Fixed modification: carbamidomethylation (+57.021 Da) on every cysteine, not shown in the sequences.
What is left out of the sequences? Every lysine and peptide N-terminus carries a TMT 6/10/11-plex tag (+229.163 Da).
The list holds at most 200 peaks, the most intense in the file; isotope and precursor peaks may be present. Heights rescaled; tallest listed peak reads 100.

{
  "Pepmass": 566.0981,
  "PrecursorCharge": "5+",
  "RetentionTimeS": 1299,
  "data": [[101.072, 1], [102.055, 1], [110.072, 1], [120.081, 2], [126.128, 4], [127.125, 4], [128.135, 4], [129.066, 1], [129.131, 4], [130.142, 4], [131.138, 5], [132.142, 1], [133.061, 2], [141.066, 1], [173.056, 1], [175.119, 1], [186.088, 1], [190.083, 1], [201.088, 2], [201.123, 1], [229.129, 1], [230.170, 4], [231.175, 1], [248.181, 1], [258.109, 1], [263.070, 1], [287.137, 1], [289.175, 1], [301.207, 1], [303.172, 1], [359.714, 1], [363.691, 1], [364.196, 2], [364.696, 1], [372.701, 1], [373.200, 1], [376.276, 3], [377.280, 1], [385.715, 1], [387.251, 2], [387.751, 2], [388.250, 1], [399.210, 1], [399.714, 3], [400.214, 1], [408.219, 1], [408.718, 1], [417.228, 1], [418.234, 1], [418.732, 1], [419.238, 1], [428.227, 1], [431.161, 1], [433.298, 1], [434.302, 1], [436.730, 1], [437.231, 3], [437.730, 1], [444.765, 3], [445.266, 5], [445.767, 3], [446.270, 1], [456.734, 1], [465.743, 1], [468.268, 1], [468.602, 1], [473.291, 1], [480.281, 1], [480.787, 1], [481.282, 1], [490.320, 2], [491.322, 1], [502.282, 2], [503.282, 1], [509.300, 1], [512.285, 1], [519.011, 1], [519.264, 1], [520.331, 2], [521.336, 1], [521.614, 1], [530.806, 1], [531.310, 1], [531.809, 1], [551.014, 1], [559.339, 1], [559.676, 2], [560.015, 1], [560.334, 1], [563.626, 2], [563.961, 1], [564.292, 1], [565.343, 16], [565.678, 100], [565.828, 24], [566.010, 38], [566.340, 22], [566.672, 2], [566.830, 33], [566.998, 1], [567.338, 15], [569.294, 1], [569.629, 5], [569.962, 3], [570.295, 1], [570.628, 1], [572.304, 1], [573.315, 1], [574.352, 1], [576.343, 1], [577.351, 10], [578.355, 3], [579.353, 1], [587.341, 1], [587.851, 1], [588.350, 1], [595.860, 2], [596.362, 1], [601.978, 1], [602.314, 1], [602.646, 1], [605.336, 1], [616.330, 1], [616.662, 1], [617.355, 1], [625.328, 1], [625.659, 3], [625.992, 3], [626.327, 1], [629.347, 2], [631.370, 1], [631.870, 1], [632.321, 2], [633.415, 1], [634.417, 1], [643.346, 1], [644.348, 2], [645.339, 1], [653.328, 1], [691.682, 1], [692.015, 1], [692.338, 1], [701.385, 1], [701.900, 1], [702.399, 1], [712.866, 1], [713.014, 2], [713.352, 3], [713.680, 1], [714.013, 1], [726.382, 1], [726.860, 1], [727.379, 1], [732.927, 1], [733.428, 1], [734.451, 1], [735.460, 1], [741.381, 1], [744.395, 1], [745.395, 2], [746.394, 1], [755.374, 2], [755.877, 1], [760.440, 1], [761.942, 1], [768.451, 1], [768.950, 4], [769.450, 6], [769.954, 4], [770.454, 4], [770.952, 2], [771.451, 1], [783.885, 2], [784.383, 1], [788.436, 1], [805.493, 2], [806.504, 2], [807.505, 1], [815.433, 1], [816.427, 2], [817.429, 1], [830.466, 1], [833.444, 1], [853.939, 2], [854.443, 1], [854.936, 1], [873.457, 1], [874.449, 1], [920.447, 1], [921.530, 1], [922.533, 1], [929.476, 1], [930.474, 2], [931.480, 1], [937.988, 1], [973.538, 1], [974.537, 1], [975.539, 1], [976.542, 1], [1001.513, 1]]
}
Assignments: 577.35: y3, 131.14: tag reporter, 569.63: b11+++, 129.13: tag reporter, 130.14: tag reporter, 126.13: tag reporter, 127.13: tag reporter, 230.17: tag ion, 128.14: tag reporter, 625.66: b13+++, 569.96: b11+++ isotope, 713.35: b15+++ isotope, 578.36: y3 isotope, 625.99: b13+++ isotope, 376.28: y1, 490.32: y2, 713.01: b15+++, 853.94: b11++, 595.86: b6++, 816.43: b10-H2O++, 626.33: b13+++ 2nd isotope, 570.30: b11+++ 2nd isotope, 601.98: b12+++, 854.44: b11++ isotope, 713.68: b15+++ 2nd isotope, 596.36: b6++ isotope, 602.31: b12+++ isotope, 702.40: b8++ isotope, 559.34: y3-H2O, 468.27: b8+++, 701.90: b8++, 570.63: b11+++ 3rd isotope, 473.29: y2-NH3, 110.07: imm(H), 815.43: b5-H2O, 431.16: int. PAM(+15.99)D, 231.18: tag ion isotope, 408.22: b5-H2O++, 579.35: y3 2nd isotope, 714.01: b15+++ 3rd isotope, 602.65: b12+++ 2nd isotope, 377.28: y1 isotope, 788.44: y5-NH3, 303.17: b3++, 417.23: b5++, 929.48: b13-NH3++, 359.71: b4++, 605.34: b3, 132.14: tag reporter isotope, 587.34: b6-NH3++, 741.38: y16+++, 937.99: b13++, 833.44: b5, 521.61: b9+++, 491.32: y2 isotope, 468.60: b8+++ isotope
Candidate sequences: {"HTHIDKPDCSGPAM(+15.99)DISNK": 0.99}
Modified residues: oxidation on M14
Elemental formula: C111[13C]12H199N30[15N]3O38S2
Monoisotopic mass: 2825.4409 Da
Mass error: +4.7 ppm
Matched intensity: 19%
Protein: Transmembrane 9 superfamily member 2 (Tm9sf2, Q66HG5)
Location: 242-260
Organism: Rattus norvegicus
Observed mass: 2825.454 Da
Order taken from the database: H1-H3, P7-D8, S10-G11, M14-D15

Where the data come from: The sample derives from Rattus norvegicus. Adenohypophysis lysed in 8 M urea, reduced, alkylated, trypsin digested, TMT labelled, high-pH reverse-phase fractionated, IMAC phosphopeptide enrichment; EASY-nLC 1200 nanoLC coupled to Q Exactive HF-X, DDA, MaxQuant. Conditions of this sample: material: adenohypophysis; multiplexed conditions: negative control and GnRH (gonadorelin) treated. The enzyme used for digestion was trypsin. Fragmentation technique: HCD.